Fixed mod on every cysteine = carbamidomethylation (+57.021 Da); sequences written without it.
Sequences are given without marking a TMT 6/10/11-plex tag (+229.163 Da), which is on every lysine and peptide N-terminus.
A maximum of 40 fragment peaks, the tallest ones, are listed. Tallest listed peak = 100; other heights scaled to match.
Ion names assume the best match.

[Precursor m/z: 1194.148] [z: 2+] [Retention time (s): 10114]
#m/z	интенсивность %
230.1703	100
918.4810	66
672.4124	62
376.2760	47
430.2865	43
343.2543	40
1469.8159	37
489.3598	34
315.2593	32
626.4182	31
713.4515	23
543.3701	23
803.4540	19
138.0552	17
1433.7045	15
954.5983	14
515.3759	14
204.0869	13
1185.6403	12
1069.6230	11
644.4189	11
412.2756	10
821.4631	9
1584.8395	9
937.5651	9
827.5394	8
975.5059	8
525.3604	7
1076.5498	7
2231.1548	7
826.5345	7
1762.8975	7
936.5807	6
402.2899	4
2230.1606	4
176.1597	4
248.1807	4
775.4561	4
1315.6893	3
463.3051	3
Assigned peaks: y_1 = 376.2760, y_2 = 489.3598, y_3 = 626.4182, y_4 = 713.4515, y_5 = 826.5345, y_6 = 954.5983, y_7 = 1069.6230, y_11 = 1469.8159, y_12 = 1584.8395, b_1 = 343.2543, b_2 = 430.2865, b_3 = 543.3701, b_4 = 672.4124, b_5 = 803.4540, b_6 = 918.4810, b_7 = 975.5059, b_8 = 1076.5498, b_11 = 1433.7045, y_6-H2O = 936.5807, y_6-NH3 = 937.5651, b_2-H2O = 412.2756, b_3-H2O = 525.3604, a_1 = 315.2593, a_2 = 402.2899, a_3 = 515.3759, a_4 = 644.4189, a_5 = 775.4561, precursor-NH3++ = 1185.6403, intact tag = 230.1703
Proposed sequence: ISIEMN(+0.98)GTLEDQLSHLK
How sure: firm, 99%
Calculated monoisotopic mass: 2386.2820 Da; Bond coverage: 15 of 16; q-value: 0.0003; Residues the ladder does not order: L9-E10

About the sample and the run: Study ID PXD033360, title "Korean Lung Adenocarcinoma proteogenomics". The biological material was derived from Homo sapiens. Experimental condition: material: lung tissue; clinical group: never-smoker lung adenocarcinoma without EGFR or ALK alteration; extract: tryptic peptides, high-pH reversed-phase fraction, global proteome; fraction: 18. Proteolytic enzyme: trypsin. Acquired on Q Exactive with HCD.